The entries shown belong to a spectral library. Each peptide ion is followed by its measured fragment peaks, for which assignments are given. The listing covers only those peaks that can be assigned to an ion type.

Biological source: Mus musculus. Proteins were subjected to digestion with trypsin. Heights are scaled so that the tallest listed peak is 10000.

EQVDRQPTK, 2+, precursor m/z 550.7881
84.045  3833 [E-18 immonium]
84.081  3308 [K-17 immonium]
102.055  4227 [a1]
129.102  9184 [y1-18]
130.087  3256 [y1-17]
147.113  10000 [y1]
240.098  8972 [b2-18]
258.109  6311 [b2]
339.165  1882 [b3-18]
345.212  4051 [y3]
541.777  7503 [parent-18^2+]
629.369  4611 [y5]
738.344  2365 [b6-18]
744.393  3409 [y6]
756.365  2666 [b6]
843.460  4878 [y7]
Confidence: almost certain, 99%

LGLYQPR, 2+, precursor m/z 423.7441
70.066  912 [P immonium]
86.097  10000 [L/I immonium]
136.076  735 [Y immonium]
143.117  936 [a2]
158.092  332 [y1-17]
171.112  1225 [b2]
175.119  1549 [y1]
255.145  465 [y2-17]
272.172  548 [y2]
284.196  258 [b3]
400.230  817 [y3]
563.292  1581 [y4]
733.396  1400 [y6]
Confidence: almost certain, 99%

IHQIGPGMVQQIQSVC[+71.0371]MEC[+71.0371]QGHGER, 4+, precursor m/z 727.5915
214.155  1994 [QI-28 internal]
228.134  2537 [VQ internal]
242.149  2355 [QI internal]
251.150  4691 [b2]
257.125  2219 [QQ internal]
352.199  1985 [b7^2+]
356.190  1643 [VQQ internal]
361.181  4470 [y3]
379.210  4060 [b3]
417.716  3112 [b8^2+]
492.293  3392 [b4]
498.243  2251 [y4]
549.315  3408 [b5]
555.260  4920 [y5]
595.310  2196 [b11^2+]
646.249  3229 [y10^2+]
646.755  3978 [y10^2+ isotope]
683.326  2198 [y6]
703.383  6203 [b7]
739.297  4278 [y12^2+]
794.323  1913 [y13-18^2+]
794.814  5506 [y13-17^2+]
803.328  5333 [y13^2+]
834.430  10000 [b8]
857.364  5682 [y7]
859.866  4244 [y14^2+]
915.385  1986 [y15-17^2+]
933.479  5692 [b9]
979.405  1810 [y16-17^2+]
979.915  3309 [y16-17^2+ isotope]
986.400  4593 [y8]
1117.437  4143 [y9]
1189.595  1881 [b11]
1291.482  5335 [y10]
1477.573  3373 [y12]
Confidence: almost certain, 99%